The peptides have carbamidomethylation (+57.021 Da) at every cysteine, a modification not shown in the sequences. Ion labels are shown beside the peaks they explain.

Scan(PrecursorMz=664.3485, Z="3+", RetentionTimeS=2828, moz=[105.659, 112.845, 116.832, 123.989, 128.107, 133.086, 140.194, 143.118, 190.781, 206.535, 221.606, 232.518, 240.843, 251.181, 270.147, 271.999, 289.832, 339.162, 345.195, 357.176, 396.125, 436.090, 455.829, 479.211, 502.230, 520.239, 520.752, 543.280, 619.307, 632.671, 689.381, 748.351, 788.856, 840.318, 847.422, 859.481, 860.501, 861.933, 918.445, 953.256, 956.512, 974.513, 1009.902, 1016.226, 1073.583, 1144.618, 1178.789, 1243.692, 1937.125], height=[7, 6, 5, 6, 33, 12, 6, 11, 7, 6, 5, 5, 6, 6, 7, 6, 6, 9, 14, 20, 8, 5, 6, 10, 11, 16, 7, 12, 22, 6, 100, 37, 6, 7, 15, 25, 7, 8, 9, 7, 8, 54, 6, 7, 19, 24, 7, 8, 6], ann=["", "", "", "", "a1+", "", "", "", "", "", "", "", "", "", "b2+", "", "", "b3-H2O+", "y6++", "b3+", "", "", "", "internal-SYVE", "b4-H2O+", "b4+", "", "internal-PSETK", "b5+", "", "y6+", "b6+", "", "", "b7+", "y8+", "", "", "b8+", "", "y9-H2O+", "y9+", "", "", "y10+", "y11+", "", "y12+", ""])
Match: (+42.01)-INSYVEVAVDGLPSETKK, firm, 99%
Elemental formula: C88H143N21O31 | Organism: Homo sapiens | Neutral mass: 1990.024 Da | Stretches of unproven order: I1-N2, G11-L12, P13-K18

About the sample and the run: organism=Homo sapiens. Digested with trypsin. These are HCD spectra.